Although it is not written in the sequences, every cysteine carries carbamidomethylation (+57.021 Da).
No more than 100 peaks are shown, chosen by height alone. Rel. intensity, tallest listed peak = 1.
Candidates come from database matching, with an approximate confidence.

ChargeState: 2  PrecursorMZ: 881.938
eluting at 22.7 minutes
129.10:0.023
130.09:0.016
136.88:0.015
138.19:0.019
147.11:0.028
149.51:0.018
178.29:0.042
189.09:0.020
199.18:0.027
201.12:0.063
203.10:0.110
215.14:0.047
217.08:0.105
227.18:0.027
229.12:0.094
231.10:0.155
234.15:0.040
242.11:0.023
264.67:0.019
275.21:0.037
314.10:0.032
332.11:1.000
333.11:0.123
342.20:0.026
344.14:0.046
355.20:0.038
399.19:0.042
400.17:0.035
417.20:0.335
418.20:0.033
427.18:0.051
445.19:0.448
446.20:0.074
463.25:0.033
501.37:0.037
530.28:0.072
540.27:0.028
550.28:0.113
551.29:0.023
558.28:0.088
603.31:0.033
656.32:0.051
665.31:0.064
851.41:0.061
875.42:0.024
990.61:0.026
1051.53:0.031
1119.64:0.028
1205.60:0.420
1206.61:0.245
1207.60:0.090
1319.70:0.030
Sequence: TDDLIPGSLSVDSTQSK
Match confidence: 99%
PTMs: none
Molecular formula: C73H123N19O31
Monoisotopic mass: 1761.8632 Da
Intensity explained: 82%
Backbone bonds with an ion: 11 of 16
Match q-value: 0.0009
Peaks accounted for: 129.10 (y1-18); 130.09 (y1-17); 147.11 (y1); 189.09 (a2); 199.18 (internal-LI-28); 201.12 (internal-SL); 217.08 (b2); 227.18 (internal-LI); 229.12 (internal-DL); 234.15 (y2); 242.11 (internal-PGS); 314.10 (b3-18); 332.11 (b3); 333.11 (b3 isotope); 342.20 (internal-DLI); 344.14 (internal-DDL); 355.20 (internal-IPGS); 417.20 (a4); 418.20 (a4 isotope); 427.18 (b4-18); 445.19 (b4); 446.20 (b4 isotope); 463.25 (y4); 530.28 (a5); 540.27 (b5-18); 550.28 (y5); 551.29 (y5 isotope); 558.28 (b5); 603.31 (y12(2+)); 665.31 (y6); 851.41 (y8); 1051.53 (y10); 1205.60 (y12); 1206.61 (y12 isotope)

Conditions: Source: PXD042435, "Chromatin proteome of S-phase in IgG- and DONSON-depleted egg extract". Sample: Xenopus laevis. Protease for the digest: trypsin. Measurements were performed with Orbitrap Fusion Lumos as the instrument.